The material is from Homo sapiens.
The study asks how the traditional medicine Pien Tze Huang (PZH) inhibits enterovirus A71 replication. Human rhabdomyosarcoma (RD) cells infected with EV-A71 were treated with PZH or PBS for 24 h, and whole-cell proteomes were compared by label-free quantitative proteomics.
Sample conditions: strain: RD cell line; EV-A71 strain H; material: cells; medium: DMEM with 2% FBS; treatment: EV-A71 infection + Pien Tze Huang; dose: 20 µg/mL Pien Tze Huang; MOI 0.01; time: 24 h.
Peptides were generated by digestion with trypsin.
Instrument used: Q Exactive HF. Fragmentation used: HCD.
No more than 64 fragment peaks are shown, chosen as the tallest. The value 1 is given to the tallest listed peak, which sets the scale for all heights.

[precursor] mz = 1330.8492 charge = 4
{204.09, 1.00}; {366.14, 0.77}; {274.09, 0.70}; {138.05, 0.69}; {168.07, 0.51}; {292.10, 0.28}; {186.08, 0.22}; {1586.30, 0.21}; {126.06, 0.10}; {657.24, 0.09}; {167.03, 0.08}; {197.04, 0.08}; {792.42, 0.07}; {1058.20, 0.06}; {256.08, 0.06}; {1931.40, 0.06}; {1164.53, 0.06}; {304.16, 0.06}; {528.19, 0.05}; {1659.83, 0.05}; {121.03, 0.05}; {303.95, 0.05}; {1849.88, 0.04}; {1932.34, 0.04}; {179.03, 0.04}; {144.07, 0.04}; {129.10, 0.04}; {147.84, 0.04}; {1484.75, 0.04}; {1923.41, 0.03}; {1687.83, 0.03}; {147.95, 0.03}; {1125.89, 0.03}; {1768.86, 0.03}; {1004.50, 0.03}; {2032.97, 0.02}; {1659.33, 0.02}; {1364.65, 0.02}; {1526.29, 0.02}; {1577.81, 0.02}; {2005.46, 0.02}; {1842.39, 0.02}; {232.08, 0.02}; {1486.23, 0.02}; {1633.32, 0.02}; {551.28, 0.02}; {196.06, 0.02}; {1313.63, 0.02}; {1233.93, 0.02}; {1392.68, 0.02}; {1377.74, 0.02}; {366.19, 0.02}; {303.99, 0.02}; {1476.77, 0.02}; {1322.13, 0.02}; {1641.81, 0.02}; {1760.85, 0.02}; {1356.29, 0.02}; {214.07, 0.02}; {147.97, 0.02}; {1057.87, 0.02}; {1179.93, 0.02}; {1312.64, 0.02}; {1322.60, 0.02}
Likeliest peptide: FLKPYTLEEQKN(HexNAc4Hex5Fuc1NeuAc2)LTVC(cam)PDGALFEQK as its M+1 isotope
Confidence: 90%
Modifications: an N-glycan of composition HexNAc4Hex5Fuc1NeuAc2 on N12 and carbamidomethylation on C16
Monoisotopic mass: 5318.3356 Da
Intensity explained: 81%
Bond coverage: 6 of 24
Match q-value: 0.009
Protein: Sodium/potassium-transporting ATPase subunit beta-3 (ATP1B3, P54709)
Residues: 113-137
Protein's organism: Homo sapiens
Order taken from the database: F1-K11, N12-L13, T14-V15, P17-D18, G19-L21, F22-K25
Fragment ions: y1-18 at 129.10 | ox HexNAc fragment at 138.05 | ox HexNAc fragment at 144.07 | ox HexNAc-2H2O at 168.07 | ox HexNAc-H2O at 186.08 | ox HexNAc at 204.09 | ox NeuAc-H2O at 274.09 | ox NeuAc at 292.10 | ox HexHexNAc at 366.14 | ox Hex2HexNAc at 528.19 | y4 at 551.28 | ox HexHexNAcNeuAc at 657.24 | y7 at 792.42 | y9 at 1004.50 | Y1^3 at 1057.87 | Y1^3 isotope at 1058.20 | y10 at 1164.53 | y12 at 1364.65 | b11 at 1377.74 | Y0^2 at 1484.75 | Y1^2 at 1586.30 | Y1+Fuc^2 at 1659.33 | Y1+Fuc^2 isotope at 1659.83 | Y2^2 at 1687.83 | Y2+Fuc^2 at 1760.85 | Y3^2 at 1768.86 | Y4^2 at 1849.88